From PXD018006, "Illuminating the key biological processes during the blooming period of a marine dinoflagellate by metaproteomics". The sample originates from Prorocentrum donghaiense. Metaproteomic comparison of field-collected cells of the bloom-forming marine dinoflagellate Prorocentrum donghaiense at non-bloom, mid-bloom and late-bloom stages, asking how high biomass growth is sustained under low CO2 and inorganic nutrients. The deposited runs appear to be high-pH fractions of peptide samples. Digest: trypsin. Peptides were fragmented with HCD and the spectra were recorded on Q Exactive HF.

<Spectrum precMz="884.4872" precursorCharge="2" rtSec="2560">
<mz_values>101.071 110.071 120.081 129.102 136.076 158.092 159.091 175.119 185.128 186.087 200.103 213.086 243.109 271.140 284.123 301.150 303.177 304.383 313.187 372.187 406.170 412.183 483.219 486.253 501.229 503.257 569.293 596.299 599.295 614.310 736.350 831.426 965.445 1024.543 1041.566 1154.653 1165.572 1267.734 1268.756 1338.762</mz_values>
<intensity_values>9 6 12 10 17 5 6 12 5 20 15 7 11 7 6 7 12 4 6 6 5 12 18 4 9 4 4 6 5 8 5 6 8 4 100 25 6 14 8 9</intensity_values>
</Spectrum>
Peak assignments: 175.119 [y1+ +R], 303.177 [y2+ +Q], 503.257 [y4+ +AE], 831.426 [y7+ +SQI], 1041.566 [y9+ +PI], 1154.653 [y10+ +L], 1267.734 [y11+ +L], 1338.762 [y12+ +A], 501.229 [b5+], 614.310 [b6+ +L], 158.092 [y1-NH3+], 1024.543 [y9-NH3+], 213.086 [b2-H2O+], 284.123 [b3-H2O+], 412.183 [b4-H2O+], 483.219 [b5-H2O+], 596.299 [b6-H2O+], 185.128 [internal AL], 200.103 [internal AQ], 271.140 [internal AQA], 301.150 [internal TAQ], 313.187 [internal QAL], 372.187 [internal TAQA], 101.071 [imm(Q)]
Rank 1: ETAQALLPISQIAEQR [0.99]
Modified residues: none
Molecular formula: C76H130N22O26
Precursor error: +4.1 ppm
Matched intensity: 70%
Backbone bonds with an ion: 8 of 15
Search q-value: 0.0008
Measured neutral mass: 1766.960 Da